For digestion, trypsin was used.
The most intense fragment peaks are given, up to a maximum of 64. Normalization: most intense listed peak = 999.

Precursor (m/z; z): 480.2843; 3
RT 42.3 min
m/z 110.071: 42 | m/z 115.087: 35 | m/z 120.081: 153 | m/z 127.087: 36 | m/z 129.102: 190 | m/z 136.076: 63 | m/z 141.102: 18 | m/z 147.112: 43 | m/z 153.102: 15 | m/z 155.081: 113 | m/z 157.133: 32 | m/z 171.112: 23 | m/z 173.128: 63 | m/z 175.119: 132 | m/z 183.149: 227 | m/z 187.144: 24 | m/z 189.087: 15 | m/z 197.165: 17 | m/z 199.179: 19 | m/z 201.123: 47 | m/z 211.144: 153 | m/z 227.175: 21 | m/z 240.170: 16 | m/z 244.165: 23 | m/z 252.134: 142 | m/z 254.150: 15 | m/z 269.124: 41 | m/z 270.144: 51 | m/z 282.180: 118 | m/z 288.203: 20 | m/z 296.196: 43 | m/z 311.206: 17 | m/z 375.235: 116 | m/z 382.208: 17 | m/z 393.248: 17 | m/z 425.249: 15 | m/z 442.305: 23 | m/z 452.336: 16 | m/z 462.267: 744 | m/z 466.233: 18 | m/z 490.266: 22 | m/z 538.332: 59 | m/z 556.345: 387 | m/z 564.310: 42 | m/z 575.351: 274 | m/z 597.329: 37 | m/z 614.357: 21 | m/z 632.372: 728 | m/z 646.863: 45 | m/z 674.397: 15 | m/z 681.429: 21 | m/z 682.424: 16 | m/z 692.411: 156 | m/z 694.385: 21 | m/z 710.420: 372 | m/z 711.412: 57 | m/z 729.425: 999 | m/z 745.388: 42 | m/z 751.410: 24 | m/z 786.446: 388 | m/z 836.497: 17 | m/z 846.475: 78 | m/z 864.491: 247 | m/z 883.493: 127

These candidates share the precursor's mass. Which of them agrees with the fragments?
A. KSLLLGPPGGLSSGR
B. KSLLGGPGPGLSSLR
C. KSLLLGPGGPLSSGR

KSLLGGPGPGLSSLR, choice B. b and y ions with a match: 2 for A, 13 for B and 2 for C.

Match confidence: 99%
Identified fragments:
ion	m/z
y1	175.119
y2	288.203
y3	375.235
y4	462.267
y5	575.351
y6	632.372
y7	729.425
y8	786.446
y9	883.493
b4	442.305
b6	556.345
b8	710.420
b10	864.491
y6-18	614.357
y7-18	711.412
y11-18(2+)	490.266
y14-18(2+)	646.863
b3-18	311.206
b6-18	538.332
b8-18	692.411
b10-18	846.475
a8	682.424
a10	836.497
internal GP-28	127.087
internal GP	155.081
internal LG	171.112
internal SL-28	173.128
internal LL-28	199.179
internal SL	201.123
internal LL	227.175
internal PGP	252.134
internal GGPG	269.124